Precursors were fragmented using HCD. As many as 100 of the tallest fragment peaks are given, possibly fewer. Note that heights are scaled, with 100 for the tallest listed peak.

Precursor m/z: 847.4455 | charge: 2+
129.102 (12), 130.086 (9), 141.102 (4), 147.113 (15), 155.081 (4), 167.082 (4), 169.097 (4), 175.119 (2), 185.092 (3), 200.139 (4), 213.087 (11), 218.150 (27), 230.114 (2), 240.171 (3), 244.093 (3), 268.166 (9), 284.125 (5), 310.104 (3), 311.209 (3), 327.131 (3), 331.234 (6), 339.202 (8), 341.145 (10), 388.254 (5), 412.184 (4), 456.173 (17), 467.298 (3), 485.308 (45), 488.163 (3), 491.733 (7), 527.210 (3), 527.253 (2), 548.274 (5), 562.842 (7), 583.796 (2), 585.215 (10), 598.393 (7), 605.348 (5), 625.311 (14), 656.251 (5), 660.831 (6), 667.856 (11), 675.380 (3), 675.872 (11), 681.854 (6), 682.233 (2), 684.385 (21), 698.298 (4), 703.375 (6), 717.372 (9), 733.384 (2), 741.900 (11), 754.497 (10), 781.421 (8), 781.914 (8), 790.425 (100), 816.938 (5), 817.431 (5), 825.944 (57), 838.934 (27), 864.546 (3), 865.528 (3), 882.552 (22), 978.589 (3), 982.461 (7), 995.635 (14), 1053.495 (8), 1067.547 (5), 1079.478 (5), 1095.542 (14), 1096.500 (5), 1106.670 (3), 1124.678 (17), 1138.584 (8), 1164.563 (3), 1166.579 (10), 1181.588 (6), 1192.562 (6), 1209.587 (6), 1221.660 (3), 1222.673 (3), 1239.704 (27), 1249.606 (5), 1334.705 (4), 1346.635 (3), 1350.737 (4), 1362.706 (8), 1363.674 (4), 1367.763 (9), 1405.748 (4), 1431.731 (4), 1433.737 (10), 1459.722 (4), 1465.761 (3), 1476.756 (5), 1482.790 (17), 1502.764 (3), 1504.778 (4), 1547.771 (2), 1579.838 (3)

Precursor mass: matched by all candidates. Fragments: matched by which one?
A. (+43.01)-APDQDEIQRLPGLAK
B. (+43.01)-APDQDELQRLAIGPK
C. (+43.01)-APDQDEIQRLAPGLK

A - (+43.01)-APDQDEIQRLPGLAK.

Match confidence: secure
Peaks accounted for: y1-H2O = 129.102, y1-NH3 = 130.086, y1 = 147.113, PG internal = 155.081, PD-CO internal = 185.092, y2-H2O = 200.139, PD internal = 213.087, y2 = 218.150, DQ internal = 244.093, LPG internal = 268.166, b3 = 327.131, y3 = 331.234, PGLA internal = 339.202, PDQ internal = 341.145, y4 = 388.254, PDQD internal = 456.173, y5 = 485.308, DQDE internal = 488.163, y10^2+ = 562.842, PDQDE internal = 585.215, y6 = 598.393, y12-H2O^2+ = 675.380, y12-NH3^2+ = 675.872, b6-NH3 = 682.233, y12^2+ = 684.385, PDQDEI internal = 698.298, y13-NH3^2+ = 733.384, y13^2+ = 741.900, y7 = 754.497, y14-H2O^2+ = 781.421, y14-NH3^2+ = 781.914, y14^2+ = 790.425, prec-NH3^2+ = 838.934, y8-NH3 = 865.528, y8 = 882.552, y9 = 995.635, b9-NH3 = 1079.478, b9 = 1096.500, y10-H2O = 1106.670, y10 = 1124.678, a10 = 1181.588, b10-NH3 = 1192.562, b10 = 1209.587, y11-NH3 = 1222.673, y11 = 1239.704, b12-NH3 = 1346.635, y12-NH3 = 1350.737, y12 = 1367.763, b13-NH3 = 1459.722, y13-NH3 = 1465.761, b13 = 1476.756, y13 = 1482.790, b14 = 1547.771, y14 = 1579.838